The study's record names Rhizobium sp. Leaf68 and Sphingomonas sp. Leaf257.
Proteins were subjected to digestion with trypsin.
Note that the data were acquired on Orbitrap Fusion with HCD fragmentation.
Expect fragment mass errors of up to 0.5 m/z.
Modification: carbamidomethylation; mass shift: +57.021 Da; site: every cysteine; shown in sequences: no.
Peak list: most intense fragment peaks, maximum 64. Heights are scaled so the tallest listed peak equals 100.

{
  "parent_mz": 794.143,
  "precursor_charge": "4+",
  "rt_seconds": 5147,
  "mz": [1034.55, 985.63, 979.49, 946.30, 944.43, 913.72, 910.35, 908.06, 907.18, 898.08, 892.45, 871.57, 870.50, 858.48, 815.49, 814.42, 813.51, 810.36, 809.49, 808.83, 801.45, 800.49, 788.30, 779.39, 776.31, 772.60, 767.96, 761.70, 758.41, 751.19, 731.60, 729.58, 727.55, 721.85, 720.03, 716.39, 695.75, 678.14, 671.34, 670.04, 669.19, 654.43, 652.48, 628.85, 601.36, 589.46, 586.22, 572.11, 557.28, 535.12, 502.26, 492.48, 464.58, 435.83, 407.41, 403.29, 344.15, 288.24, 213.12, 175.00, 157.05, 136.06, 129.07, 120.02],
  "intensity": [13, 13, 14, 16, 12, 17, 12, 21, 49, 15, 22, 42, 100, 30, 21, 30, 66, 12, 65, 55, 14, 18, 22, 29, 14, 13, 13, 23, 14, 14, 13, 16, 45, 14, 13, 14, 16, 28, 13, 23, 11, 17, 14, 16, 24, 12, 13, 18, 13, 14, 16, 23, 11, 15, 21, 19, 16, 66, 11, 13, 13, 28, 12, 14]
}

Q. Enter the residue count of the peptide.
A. Length: 30 residues.

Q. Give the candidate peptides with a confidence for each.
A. SDTAKFEIGGKGFDYPVM(ox)SGSIGPDVVDIR
ID confidence: very high
Could also be: nothing close

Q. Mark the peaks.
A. y8 = 870.50, y2 = 288.24, y7 = 813.51, b15 2+ = 808.83, b17 2+ = 907.18, b14 2+ = 727.55, y8 isotope = 871.57, y7 isotope = 814.42, b7 or y15 2+ = 779.39, imm. Y = 136.06, y5 = 601.36, y9 2+ = 492.48, b13 2+ = 670.04, b8 = 892.45, y7 2+ = 407.41, y3 = 403.29, y4 = 502.26, y8 2+ = 435.83, b17-H2O 2+ = 898.08, imm. F = 120.02, y6 = 716.39

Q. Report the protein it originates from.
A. Citrate synthase (N4G62_05980, A0ABU5LPD0, Sphingomonas sanguinis), residues 2 to 31.

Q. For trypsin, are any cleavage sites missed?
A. It contains 2, located after K5 and K11.

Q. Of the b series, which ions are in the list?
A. b8, b13, b14, b15 and b17.